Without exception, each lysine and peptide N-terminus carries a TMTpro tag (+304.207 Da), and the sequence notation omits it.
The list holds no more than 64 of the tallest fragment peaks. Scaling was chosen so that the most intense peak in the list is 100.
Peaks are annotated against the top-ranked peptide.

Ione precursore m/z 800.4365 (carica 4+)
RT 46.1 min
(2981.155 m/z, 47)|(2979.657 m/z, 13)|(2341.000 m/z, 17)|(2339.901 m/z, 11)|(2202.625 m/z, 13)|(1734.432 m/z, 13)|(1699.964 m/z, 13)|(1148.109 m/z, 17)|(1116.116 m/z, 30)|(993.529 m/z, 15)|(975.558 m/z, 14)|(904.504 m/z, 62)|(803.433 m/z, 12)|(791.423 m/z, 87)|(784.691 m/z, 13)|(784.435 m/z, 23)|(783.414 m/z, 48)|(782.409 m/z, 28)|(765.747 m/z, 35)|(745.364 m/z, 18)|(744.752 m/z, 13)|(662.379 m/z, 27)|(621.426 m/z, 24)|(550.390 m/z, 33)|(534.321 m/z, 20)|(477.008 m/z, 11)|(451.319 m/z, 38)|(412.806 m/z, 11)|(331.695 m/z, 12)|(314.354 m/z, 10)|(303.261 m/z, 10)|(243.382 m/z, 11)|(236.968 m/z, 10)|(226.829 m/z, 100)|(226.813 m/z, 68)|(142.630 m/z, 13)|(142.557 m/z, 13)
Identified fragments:
| m/z | ion |
|---|---|
| 451.32 | y1 |
| 534.32 | b2 |
| 550.39 | y2 |
| 621.43 | y3 |
| 662.38 | b3 |
| 765.75 | y15^3 |
| 784.44 | p-CH4SO^4 |
| 784.69 | p-CH4SO^4 isotope |
| 791.42 | b4 |
| 803.43 | y16^3 |
| 904.50 | b5 |
| 1116.12 | y15-CH4SO^2 |
| 1148.11 | y15^2 |
Candidates, best first:
  TQQEIPNAETM[+15.9949]KQTESHAVK: probable, 90%
Error: -0.1 ppm; Matched intensity: 44%; Bonds covered: 7 of 19

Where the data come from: Proteins were cut into peptides with trypsin. Recorded on Orbitrap Fusion Lumos.